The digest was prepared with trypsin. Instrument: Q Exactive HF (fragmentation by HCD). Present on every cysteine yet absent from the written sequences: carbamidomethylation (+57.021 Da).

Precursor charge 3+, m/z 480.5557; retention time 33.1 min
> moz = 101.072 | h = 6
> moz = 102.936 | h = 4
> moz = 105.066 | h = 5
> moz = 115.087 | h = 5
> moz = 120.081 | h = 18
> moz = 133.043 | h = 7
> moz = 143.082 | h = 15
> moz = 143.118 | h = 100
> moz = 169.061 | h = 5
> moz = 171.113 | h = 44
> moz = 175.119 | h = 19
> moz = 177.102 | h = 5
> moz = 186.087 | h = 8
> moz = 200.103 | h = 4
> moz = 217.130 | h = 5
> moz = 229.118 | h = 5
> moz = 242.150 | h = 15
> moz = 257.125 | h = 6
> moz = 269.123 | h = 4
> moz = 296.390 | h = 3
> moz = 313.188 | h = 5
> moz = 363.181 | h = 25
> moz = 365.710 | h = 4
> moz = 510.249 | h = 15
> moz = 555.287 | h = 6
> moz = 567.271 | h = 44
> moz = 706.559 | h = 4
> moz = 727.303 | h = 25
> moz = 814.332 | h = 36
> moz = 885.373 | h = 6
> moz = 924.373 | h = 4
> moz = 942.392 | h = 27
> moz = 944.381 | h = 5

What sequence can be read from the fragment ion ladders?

Precursor m/z 480.5557, charge 3+, neutral mass 1438.645 Da.

y ions, from the C-terminus, starting at water plus a proton (19.018):
y1 175.119: +156.101 = R
y3 363.181: +188.062 = a mass that would fit G + M, or S + T
y4 510.249: +147.068 = F
y5 567.271: +57.022 = G
y6 727.303: +160.032 = C(+57.02)
y7 814.332: +87.029 = S
y8 885.373: +71.041 = A
y9 942.392: +57.019 = G
Between the last y ion and the whole peptide (MH+): 497.26 = an unresolved gap

The b series goes from the N-terminus, and its starting value is a proton (1.007):
b2 171.113: +170.106 = a mass that would fit A + V, or G + L/I
b3 242.150: +71.037 = A
b4 313.188: +71.038 = A
b? 555.287: +242.099 = a mass that would fit N + Q

Between the cleavages of b 313.188 and y 942.392, by the precursor mass: 185.08 = a mass that would fit A + N, or G + Q

That gives {170.106}AA{185.08}GASCGF{188.062}R; these steps do not settle the rest.

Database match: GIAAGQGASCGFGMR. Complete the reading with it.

170.106 Da is GI, whose residues add up to 170.106.
185.08 Da is GQ, whose residues add up to 185.080.
188.062 Da is GM, whose residues add up to 188.062.
Total: 1438.645 Da calculated, 1438.645 Da from the precursor.

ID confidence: 0.99
Fragment annotation:
- 143.118: a2
- 567.271: y5
- 171.113: b2
- 814.332: y7
- 942.392: y9
- 727.303: y6
- 363.181: y3
- 175.119: y1
- 120.081: Imm-F
- 242.150: b3
- 510.249: y4
- 143.082: internal AA
- 186.087: internal GQ
- 133.043: Imm-C(cam)
- 555.287: b7
- 885.373: y8
- 101.072: Imm-Q
- 257.125: internal AGQ
- 115.087: internal AA-CO
- 313.188: b4
- 200.103: internal AAG